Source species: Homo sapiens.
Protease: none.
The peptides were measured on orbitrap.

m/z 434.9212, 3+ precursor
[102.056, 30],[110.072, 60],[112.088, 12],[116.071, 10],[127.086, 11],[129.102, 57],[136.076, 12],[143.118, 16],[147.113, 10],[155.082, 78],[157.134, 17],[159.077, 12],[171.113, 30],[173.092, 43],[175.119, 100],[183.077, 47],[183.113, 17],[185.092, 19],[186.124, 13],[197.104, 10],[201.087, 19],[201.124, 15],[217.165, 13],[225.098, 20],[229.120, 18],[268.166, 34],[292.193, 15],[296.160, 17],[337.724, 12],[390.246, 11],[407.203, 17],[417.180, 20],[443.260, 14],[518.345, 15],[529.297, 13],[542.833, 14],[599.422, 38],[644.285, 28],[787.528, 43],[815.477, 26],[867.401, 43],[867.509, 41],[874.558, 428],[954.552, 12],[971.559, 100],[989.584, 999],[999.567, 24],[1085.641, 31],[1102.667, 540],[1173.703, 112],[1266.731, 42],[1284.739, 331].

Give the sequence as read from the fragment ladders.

Precursor at m/z 434.9212 and 3+, hence neutral mass 1301.742 Da.

y ladder from the C-terminus, baseline water + proton = 19.018:
y1 175.119: +156.101 = R
y3 390.246: +215.127 = maybe K + S; order not shown
y4 518.345: +128.099 = K
y6 787.528: +269.183 = maybe L/I + R; order not shown
y7 874.558: +87.030 = S
y8 989.584: +115.026 = D
y9 1102.667: +113.083 = L/I
y10 1173.703: +71.036 = A
Subtract the last y ion from the whole peptide (MH+): 129.05 = E

Reading, N- to C-terminus: EALDS[269.183]K[215.127]R (unresolved stretches are given as masses). Any L could be I.

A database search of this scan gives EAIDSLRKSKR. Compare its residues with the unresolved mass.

269.183 = LR (calculated 269.185)
215.127 = SK (calculated 215.127)
Total: 1301.742 Da calculated, 1301.742 Da from the precursor.

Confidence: 0.99
What each peak is: 175.119 [y1], 390.246 [y3], 518.345 [y4], 337.724 [y5(2+)], 787.528 [y6], 874.558 [y7], 989.584 [y8], 1102.667 [y9], 1173.703 [y10], 201.087 [b2], 1085.641 [y9-17], 542.833 [y9-18(2+)], 183.077 [b2-18], 296.160 [b3-18], 102.056 [a1], 173.092 [a2], 183.113 [int. SL-18], 201.124 [int. SL], 229.120 [int. ID], 112.088 [imm R-17]